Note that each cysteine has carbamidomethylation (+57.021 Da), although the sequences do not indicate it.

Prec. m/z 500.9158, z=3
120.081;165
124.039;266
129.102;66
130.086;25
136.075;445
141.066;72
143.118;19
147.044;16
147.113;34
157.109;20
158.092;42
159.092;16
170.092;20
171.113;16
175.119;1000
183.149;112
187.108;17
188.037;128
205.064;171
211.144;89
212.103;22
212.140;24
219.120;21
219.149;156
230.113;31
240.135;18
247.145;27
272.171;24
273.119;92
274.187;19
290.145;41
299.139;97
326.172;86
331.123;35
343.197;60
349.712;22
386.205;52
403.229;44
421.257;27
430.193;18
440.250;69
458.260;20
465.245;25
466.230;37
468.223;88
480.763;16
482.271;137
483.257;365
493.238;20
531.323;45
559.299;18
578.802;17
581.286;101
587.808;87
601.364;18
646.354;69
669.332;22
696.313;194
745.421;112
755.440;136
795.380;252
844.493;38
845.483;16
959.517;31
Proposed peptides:
#1 YYGGTDVVDKVER: secure
Modifications: none
Calculated monoisotopic mass: 1499.7256 Da
Precursor error: -0.0 ppm
Explained intensity: 40%
Backbone bonds with an ion: 10 of 12
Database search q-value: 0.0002
Stretches of unproven order: G4-T5, V11-E12
Peak identities:
* 136.075 = immonium Y
* 157.109 = y(1)-H2O
* 158.092 = y(1)-NH3
* 175.119 = y(1)
* 299.139 = a(2)
* 331.123 = int GGTD
* 343.197 = int VDK
* 386.205 = y(3)-NH3
* 403.229 = y(3)
* 531.323 = y(4)
* 559.299 = y(10)^2
* 578.802 = y(11)-H2O^2
* 587.808 = y(11)^2
* 646.354 = y(5)
* 669.332 = y(12)^2
* 745.421 = y(6)
* 844.493 = y(7)
* 959.517 = y(8)
Likely also present: GM(ox)VDCFVR, charge 2, m/z 500.22; its peaks: b(2) 205.064, y(2) 274.187, y(3) 421.257, y(4) 581.286, y(5) 696.313, y(6) 795.380

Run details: Digestion of the proteins employed trypsin. What were the spectra measured on? Q Exactive HF.